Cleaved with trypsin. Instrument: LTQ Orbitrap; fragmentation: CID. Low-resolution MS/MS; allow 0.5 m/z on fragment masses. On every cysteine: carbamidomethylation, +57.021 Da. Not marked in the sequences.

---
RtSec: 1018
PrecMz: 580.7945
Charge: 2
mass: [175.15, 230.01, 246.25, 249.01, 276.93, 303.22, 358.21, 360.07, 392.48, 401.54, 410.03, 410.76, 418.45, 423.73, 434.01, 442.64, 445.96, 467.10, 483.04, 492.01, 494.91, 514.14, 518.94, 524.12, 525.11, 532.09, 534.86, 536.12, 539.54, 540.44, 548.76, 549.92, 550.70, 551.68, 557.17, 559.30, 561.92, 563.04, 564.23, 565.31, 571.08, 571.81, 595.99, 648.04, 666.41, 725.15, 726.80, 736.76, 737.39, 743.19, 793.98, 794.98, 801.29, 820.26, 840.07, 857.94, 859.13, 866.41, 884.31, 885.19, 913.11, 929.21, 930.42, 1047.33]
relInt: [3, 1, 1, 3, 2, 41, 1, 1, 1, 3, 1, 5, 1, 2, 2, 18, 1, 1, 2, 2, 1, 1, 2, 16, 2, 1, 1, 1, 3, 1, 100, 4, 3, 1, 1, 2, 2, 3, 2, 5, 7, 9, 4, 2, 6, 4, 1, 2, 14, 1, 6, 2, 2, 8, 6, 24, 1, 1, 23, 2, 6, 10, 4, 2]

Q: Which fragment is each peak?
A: {"y1": 175.15, "y2": 303.22, "y7++": 442.64, "y8++": 524.12, "y4": 565.31, "prec-H2O++": 571.81, "y5": 666.41, "y6": 737.39, "y7": 884.31, "y7 M+1": 885.19}

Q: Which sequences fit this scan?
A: IYM[Oxidation]ATFDKR (prob. 0.99)

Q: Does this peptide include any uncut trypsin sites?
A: Total missed: 1 (after K8).

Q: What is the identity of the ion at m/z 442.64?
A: For m/z 442.64, the assignment is y7++: the last 7 residues (MATFDKR), charge 2+.

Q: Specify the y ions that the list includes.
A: y1, y2, y4, y5, y6, y7 and y8.